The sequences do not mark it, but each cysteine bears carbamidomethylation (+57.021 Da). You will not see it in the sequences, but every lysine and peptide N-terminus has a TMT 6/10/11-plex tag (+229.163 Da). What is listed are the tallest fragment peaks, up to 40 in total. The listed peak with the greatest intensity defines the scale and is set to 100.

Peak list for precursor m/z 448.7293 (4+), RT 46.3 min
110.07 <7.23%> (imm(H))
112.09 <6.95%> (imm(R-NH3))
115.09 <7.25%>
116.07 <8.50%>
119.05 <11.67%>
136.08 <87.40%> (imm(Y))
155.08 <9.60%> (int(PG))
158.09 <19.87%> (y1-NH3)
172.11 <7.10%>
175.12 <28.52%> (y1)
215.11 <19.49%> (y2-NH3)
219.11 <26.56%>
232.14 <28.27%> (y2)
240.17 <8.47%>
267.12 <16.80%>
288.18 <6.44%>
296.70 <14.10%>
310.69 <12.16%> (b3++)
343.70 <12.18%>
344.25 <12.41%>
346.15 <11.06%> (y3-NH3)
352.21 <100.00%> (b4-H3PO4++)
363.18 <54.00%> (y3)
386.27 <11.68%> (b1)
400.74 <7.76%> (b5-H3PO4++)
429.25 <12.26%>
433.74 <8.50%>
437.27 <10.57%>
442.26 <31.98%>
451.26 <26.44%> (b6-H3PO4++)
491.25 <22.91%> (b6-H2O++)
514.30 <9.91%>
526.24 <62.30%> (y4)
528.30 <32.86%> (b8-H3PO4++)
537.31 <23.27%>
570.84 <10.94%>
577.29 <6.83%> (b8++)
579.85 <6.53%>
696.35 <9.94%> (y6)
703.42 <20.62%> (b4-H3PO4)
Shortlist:
  RPHT[Phospho]PTPGIYMGR, 99%
Theoretical neutral mass: 1790.8854 Da | Precursor mass error: +1.5 ppm | Matched intensity: 70% | Bonds covered: 8 of 12 | Protein: Transformer-2 protein homolog beta (TRA2B, P62995) | Species: Homo sapiens | Order taken from the database: P2-H3, T4-P7

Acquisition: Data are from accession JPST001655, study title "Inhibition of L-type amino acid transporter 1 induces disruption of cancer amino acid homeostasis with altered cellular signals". The specimen is from Homo sapiens. Phosphoproteomics of three human biliary tract cancer cell lines treated briefly with the LAT1 inhibitor JPH203 versus untreated controls. Cells were treated for 15 or 30 minutes to find immediate phosphorylation signaling changes. Peptides were generated by digestion with trypsin. Mass spectrometer: Q Exactive.